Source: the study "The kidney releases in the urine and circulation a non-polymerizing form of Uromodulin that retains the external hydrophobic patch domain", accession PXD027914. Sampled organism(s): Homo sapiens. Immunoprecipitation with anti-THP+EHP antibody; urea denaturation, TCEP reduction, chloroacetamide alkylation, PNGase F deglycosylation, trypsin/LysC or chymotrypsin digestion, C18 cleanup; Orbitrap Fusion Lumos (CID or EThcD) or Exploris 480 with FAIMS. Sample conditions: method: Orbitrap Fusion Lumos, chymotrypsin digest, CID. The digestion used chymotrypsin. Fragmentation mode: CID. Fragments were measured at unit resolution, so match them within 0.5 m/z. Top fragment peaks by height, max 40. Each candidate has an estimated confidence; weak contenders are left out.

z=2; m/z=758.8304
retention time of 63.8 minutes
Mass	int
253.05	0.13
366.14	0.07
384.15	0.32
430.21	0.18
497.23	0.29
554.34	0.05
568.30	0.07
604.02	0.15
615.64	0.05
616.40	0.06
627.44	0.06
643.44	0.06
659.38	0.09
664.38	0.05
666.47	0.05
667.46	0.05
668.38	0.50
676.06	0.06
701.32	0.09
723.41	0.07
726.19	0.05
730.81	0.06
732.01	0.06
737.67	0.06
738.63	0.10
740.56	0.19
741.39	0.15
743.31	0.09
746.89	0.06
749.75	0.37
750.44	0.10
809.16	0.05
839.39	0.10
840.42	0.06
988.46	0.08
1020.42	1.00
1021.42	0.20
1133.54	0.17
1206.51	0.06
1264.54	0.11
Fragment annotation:
y5 666.47
y9 1020.42
y10 +L 1133.54
y11 +M 1264.54
y12^2 +H 701.32
b2 +DH 253.05
b3 +M 384.15
b4 +L 497.23
b9 988.46
b10^2 +F 568.30
b11 +A 1206.51
b11^2 604.02
b12^2 +E 668.38
b3-H2O 366.14
b12-H2O^2 659.38
precursor-H2O^2 749.75
y9+i 1021.42
Peptide: DHMLPGAEHFAEY
Conf.: very strong, 99%
Formula: C68H93N17O21S
Theoretical neutral mass: 1515.6453 Da
Precursor mass error: +0.6 ppm
Explained intensity: 68%
Bond coverage: 9 of 12
Protein: 3-mercaptopyruvate sulfurtransferase (MPST, P25325)
Protein positions: 73-85
Species: Homo sapiens
Observed mass: 1515.646 Da
Stretches of unproven order: P5-E8